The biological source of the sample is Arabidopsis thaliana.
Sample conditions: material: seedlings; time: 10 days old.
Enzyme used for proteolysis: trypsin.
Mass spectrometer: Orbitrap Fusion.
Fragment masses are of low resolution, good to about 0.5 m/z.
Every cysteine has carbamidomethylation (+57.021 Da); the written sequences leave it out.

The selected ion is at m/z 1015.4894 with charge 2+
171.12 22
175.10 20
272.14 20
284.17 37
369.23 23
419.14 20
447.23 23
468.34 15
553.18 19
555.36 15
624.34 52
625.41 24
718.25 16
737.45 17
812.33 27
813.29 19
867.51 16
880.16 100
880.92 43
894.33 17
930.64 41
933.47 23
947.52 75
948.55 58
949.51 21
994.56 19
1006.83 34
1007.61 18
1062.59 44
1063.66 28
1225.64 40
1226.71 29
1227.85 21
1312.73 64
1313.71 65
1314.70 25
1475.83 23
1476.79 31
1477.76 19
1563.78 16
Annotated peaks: b2 (171.12), y1 (175.10), b3 (272.14), b4 (369.23), y4 (553.18), b6 (555.36), y5 (624.34), y5+i (625.41), b7 (718.25), y6 (737.45), y15²⁺ (880.16), y16²⁺ (930.64), y8 (947.52), y8+i (948.55), prec-H2O²⁺ (1006.83), y9 (1062.59), y9+i (1063.66), y10 (1225.64), y10+i (1226.71), y11 (1312.73), y11+i (1313.71), y12 (1475.83), b14 (1477.76)
Peptide call: GLTPDAYSYDPLIAAFCR (almost certain, 99%)
PTMs: only the fixed ones
Monoisotopic mass: 2028.9615 Da
Precursor error: +1.3 ppm
Matched intensity: 68%
Cleavages seen: 12 of 17
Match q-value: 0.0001
Observed mass: 2028.964 Da
Order taken from the database: G1-L2, D5-A6, P11-L12, A15-C17